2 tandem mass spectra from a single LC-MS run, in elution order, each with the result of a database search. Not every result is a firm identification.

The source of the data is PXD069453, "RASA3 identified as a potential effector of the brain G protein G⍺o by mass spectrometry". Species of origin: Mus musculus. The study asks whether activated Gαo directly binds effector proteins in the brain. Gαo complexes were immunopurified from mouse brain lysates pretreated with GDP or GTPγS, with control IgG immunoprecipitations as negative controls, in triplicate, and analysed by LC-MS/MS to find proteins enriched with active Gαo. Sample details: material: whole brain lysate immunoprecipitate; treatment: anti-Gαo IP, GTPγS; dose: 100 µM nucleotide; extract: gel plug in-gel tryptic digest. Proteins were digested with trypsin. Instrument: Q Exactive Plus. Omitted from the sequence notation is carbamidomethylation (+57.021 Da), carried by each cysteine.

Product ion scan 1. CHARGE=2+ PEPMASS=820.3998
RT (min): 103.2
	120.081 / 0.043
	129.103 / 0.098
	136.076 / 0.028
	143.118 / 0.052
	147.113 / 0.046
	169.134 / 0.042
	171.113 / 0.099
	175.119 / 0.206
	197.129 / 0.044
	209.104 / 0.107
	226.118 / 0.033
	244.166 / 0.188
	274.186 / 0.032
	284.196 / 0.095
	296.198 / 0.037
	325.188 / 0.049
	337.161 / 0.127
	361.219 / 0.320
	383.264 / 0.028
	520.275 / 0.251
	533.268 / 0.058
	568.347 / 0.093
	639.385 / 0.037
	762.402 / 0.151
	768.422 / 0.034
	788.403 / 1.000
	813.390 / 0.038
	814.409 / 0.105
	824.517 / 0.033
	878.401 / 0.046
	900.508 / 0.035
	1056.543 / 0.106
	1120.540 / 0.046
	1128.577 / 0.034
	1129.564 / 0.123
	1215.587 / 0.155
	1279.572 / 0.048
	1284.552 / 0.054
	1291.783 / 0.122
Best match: AVLVDLEP(ox)GTMDSVR with a sodium ion in place of a proton (+21.982 Da); the site is not settled, probability 55%; or AVLVDLEPGTM(ox)DSVR with a sodium ion in place of a proton (+21.982 Da); the site is not settled, probability 35%
Localization is not certain.
Interpreted peaks for the first candidate: 143.118 is a2; 171.113 is b2; 175.119 is y1; 274.186 is y2; 284.196 is b3; 361.219 is y3; 383.264 is b4; 520.275 is b5; 762.402 is b7; 878.401 is y8; 1120.540 is y10; 1279.572 is b12

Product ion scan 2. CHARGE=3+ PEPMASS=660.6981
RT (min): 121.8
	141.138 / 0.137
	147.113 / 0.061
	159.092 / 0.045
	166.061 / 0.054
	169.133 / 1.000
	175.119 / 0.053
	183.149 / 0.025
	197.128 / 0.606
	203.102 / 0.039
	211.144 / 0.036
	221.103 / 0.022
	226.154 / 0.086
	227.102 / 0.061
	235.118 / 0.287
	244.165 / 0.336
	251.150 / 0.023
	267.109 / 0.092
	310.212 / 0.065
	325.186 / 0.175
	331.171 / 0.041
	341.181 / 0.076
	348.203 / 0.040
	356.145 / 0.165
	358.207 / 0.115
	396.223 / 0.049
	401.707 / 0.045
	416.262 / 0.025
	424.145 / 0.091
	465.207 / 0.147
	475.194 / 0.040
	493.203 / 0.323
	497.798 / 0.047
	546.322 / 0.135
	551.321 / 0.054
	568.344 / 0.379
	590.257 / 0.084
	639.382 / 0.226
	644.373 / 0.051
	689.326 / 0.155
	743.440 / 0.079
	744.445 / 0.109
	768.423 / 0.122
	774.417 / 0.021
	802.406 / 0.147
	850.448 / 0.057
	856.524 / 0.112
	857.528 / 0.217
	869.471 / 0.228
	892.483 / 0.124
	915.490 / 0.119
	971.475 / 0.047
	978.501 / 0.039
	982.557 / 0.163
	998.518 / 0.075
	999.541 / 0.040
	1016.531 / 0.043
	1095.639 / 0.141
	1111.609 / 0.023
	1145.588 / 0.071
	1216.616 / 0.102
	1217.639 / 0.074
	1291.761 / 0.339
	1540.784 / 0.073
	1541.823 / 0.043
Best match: (+26)-VAPEEHPVLLTEAPLNPK, probability 85%; or anything else, probability 15%
Interpreted peaks: 147.113 is y1; 169.133 is a2; 183.149 is internal PL-CO; 197.128 is b2; 211.144 is internal PL; 226.154 is y2-H2O; 227.102 is internal PE; 235.118 is internal HP; 244.165 is y2; 267.109 is internal EH; 310.212 is internal PVL; 325.186 is internal PLN; 341.181 is y3-NH3; 356.145 is internal PEE; 358.207 is y3; 396.223 is internal APLN; 493.203 is internal PEEH; 551.321 is y5-NH3; 568.344 is y5; 590.257 is internal PEEHP; 639.382 is y6; 689.326 is b6; 768.423 is y7; 869.471 is y8; 892.483 is y16++; 982.557 is y9; 1095.639 is y10; 1111.609 is b10; 1291.761 is y12